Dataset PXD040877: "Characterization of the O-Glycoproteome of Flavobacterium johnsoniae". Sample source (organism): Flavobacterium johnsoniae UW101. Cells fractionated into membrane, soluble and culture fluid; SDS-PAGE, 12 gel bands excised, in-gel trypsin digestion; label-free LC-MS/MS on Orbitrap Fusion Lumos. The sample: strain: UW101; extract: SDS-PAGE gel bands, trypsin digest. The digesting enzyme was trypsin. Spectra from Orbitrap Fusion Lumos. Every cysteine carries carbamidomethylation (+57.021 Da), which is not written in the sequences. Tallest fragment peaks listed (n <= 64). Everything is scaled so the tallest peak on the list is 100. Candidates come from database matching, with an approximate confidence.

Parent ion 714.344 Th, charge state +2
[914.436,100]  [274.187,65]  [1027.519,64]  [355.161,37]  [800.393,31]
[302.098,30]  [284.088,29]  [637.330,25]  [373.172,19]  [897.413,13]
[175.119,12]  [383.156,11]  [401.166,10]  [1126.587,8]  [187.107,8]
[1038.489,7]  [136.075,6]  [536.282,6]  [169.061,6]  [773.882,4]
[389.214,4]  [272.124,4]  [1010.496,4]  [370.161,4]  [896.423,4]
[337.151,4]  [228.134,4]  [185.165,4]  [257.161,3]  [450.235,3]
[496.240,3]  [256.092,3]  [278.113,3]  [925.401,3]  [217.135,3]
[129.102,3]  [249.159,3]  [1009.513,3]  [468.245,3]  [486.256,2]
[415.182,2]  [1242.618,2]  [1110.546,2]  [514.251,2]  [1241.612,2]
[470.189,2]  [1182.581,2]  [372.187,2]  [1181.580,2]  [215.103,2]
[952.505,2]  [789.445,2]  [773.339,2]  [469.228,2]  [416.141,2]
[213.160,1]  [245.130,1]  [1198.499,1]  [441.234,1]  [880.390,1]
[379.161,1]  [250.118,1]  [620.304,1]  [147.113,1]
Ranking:
1. EGDVINYTFDVR [99%]
Modified residues: none
Calculated monoisotopic mass: 1426.6729 Da
Matched intensity: 84%
Cleavages seen: 10 of 11
Protein match: Conserved repeat domain protein (Fjoh_0805, A5FLT5)
Residues: 310-321
Peak identities: immonium Y = 136.075; b2-H2O = 169.061; y1 = 175.119; internal VI-CO = 185.165; internal DV-CO = 187.107; internal VI = 213.160; internal DV = 215.103; internal IN = 228.134; internal NY-CO = 250.118; y2-NH3 = 257.161; internal GDV = 272.124; y2 = 274.187; internal NY = 278.113; b3-H2O = 284.088; b3 = 302.098; y3-NH3 = 372.187; a4 = 373.172; internal NYT = 379.161; b4-H2O = 383.156; y3 = 389.214; b4 = 401.166; a5 = 486.256; b5-H2O = 496.240; b5 = 514.251; y4 = 536.282; y5-NH3 = 620.304; y5 = 637.330; b7-H2O = 773.339; y6 = 800.393; y7-H2O = 896.423; y7-NH3 = 897.413; y7 = 914.436; y8-H2O = 1009.513; y8-NH3 = 1010.496; y8 = 1027.519; y9 = 1126.587; y10 = 1241.612; y10 isotope = 1242.618